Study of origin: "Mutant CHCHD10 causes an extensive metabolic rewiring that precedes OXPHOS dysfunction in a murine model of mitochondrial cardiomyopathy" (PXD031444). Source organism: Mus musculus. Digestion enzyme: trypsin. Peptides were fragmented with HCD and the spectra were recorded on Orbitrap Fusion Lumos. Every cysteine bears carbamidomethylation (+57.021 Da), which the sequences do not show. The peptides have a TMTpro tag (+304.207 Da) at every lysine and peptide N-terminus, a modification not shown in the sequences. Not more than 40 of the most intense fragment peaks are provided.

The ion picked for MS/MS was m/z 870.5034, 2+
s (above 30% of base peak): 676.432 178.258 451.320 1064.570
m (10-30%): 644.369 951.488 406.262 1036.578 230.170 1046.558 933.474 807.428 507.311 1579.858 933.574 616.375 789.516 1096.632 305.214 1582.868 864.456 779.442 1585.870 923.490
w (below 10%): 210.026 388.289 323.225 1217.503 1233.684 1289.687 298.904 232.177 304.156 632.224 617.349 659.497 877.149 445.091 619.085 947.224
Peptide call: TTHYGSLPQK (prob. 99%)
Calculated monoisotopic mass: 1738.9863 Da
Precursor error: +3.4 ppm
Intensity explained: 71%
Backbone bonds with an ion: 8 of 9
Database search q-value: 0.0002
Measured neutral mass: 1738.992 Da
Order taken from the database: P8-Q9
Annotated peaks:
whole tag	305.214
b1	406.262
y1	451.320
b2	507.311
a3	616.375
y8++	617.349
b3	644.369
y3	676.432
a4	779.442
y4	789.516
b4	807.428
b5	864.456
a6	923.490
b6-H2O	933.474
y6	933.574
b6	951.488
a7	1036.578
b7-H2O	1046.558
b7	1064.570
y7	1096.632
y8	1233.684
b9	1289.687